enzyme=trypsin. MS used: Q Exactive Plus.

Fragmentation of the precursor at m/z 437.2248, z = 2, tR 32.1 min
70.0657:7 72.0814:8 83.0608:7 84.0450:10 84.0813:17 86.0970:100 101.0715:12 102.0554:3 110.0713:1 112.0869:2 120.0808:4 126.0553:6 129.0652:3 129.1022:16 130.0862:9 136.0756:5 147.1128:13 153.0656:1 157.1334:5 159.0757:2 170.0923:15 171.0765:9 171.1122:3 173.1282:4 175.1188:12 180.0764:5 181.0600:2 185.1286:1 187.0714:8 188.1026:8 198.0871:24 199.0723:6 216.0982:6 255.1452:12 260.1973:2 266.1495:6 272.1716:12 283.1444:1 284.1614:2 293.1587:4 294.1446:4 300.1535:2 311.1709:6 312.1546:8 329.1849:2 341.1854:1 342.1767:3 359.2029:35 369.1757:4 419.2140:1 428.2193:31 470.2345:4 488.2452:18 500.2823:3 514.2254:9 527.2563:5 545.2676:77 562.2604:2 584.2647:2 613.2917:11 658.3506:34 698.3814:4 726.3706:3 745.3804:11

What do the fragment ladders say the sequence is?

The precursor ion at m/z 437.2248 carries charge 2+, so its neutral mass is 872.435 Da.

y-ion series, C-terminus onward, starting at 19.018 (water plus a proton):
y1 175.1188: +156.1010 = R
y2 272.1716: +97.0528 = P
y3 359.2029: +87.0313 = S
y4 488.2452: +129.0423 = E
y5 545.2676: +57.0224 = G
y6 658.3506: +113.0830 = L/I
y7 745.3804: +87.0298 = S
How far from the last y ion to MH+? 128.06 = Q

b ladder as read from the N-terminus, with a proton (1.007) as the base:
b2 216.0982: +215.0909 = possibly N + T, or Q + S
b3 329.1849: +113.0867 = L/I

The sequence assigned to this spectrum is QSLGESPR, and its computed mass is 872.435 Da. The masses do not tell L from I, so that choice is not read from the ladders.

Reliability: 0.99
Matched peaks:
* 70.07 = imm P
* 84.05 = imm E-H2O
* 86.10 = imm L/I
* 101.07 = a(1)
* 102.06 = imm E
* 112.09 = imm R-NH3
* 159.08 = internal GE-CO
* 171.11 = internal LG
* 175.12 = y(1)
* 187.07 = internal GE
* 188.10 = a(2)
* 198.09 = b(2)-H2O
* 199.07 = b(2)-NH3
* 216.10 = b(2)
* 255.15 = y(2)-NH3
* 272.17 = y(2)
* 300.15 = internal LGE
* 311.17 = b(3)-H2O
* 312.15 = b(3)-NH3
* 329.18 = b(3)
* 342.18 = y(3)-NH3
* 359.20 = y(3)
* 369.18 = b(4)-NH3
* 428.22 = precursor-H2O 2+
* 470.23 = y(4)-H2O
* 488.25 = y(4)
* 527.26 = y(5)-H2O
* 545.27 = y(5)
* 584.26 = b(6)-H2O
* 658.35 = y(6)
* 745.38 = y(7)